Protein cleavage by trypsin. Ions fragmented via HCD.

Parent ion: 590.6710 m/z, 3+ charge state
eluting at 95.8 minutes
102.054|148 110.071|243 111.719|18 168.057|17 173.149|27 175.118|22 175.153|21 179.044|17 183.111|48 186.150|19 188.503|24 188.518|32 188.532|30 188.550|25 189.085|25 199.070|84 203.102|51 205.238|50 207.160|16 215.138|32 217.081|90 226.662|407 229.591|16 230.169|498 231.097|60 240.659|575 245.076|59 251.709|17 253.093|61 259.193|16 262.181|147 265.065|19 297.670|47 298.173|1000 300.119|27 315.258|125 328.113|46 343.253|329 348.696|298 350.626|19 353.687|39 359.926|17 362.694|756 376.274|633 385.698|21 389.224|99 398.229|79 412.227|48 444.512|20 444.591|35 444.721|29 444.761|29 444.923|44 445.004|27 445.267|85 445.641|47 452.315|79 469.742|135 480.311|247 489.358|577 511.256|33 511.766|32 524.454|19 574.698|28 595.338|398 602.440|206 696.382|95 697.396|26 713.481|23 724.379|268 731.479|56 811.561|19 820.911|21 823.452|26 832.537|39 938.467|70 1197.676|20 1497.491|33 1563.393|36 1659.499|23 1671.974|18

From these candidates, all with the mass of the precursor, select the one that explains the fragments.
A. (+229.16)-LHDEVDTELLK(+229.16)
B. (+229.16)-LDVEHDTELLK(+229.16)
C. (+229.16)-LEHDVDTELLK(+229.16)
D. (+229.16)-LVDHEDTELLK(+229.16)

Selected: A, (+229.16)-LHDEVDTELLK(+229.16).

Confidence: 99%
Fragment annotation:
mz,ion
102.054,immonium E
110.071,immonium H
189.085,int DT-CO
199.070,int DT-H2O
203.102,int TE-CO
217.081,int DT
230.169,tag ion
231.097,int TE
240.659,b2++
245.076,int DE
253.093,int HD
298.173,b3++
315.258,a1
343.253,b1
353.687,b4-H2O++
362.694,b4++
376.274,y1
412.227,b5++
452.315,a2
469.742,b6++
480.311,b2
489.358,y2
511.256,b7-H2O++
511.766,b7-H2O++ M+1
595.338,b3
602.440,y3
696.382,a4
697.396,a4 M+1
713.481,y4-H2O
724.379,b4
731.479,y4
823.452,b5
832.537,y5
938.467,b6